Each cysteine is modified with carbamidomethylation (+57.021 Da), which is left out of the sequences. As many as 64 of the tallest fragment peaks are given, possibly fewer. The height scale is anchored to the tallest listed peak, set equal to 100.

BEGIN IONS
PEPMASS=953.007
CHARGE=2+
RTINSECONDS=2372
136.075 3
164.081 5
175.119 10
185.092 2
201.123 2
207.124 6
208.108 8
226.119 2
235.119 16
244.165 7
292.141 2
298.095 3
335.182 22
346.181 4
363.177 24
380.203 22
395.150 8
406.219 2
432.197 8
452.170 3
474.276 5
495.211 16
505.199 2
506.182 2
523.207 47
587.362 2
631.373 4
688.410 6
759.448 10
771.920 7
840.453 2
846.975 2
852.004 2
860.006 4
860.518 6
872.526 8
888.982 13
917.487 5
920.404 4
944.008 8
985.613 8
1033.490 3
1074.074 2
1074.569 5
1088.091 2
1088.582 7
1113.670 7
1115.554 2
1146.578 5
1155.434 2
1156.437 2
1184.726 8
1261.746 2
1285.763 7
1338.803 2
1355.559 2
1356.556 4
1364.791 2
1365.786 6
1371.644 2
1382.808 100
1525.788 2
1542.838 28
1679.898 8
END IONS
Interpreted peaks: {"y1": 175.12, "y3": 346.18, "y4": 474.28, "y5": 587.36, "y6": 688.41, "y7": 759.45, "y8": 872.53, "y9": 985.61, "y10": 1113.67, "y11": 1184.73, "y12": 1285.76, "y13": 1382.81, "y14": 1542.84, "y14(2+)": 771.92, "y15": 1679.90, "y15(2+)": 840.45, "y16(2+)": 888.98, "y17(2+)": 917.49, "b3": 226.12, "b4": 363.18, "b5": 523.21, "b9": 920.40, "b10": 1033.49, "b11": 1146.58, "y13-H2O": 1364.79, "y13-NH3": 1365.79, "b3-H2O": 208.11, "b5-H2O": 505.20, "a4": 335.18, "a5": 495.21, "parent-H2O(2+)": 944.01, "int PH-CO": 207.12, "int PH": 235.12, "int GPH": 292.14, "int HC": 298.10, "int PHC": 395.15, "int GPHC": 452.17}
Sequences that fit:
* AGPHCPTAQLIATLKNGR (99%)
Theoretical neutral mass: 1904.0050 Da; Intensity explained: 80%; Bonds covered: 16 of 17; Neutral mass: 1903.999 Da; Residues whose order the peaks leave open: N16-G17

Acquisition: The analysed material came from Homo sapiens. Experimental condition: clinical group: rheumatoid arthritis; material: CD14+ monocytes; method: LC-MS/MS Q Exactive. Proteolytic enzyme: trypsin. The experiment used HCD for fragmentation.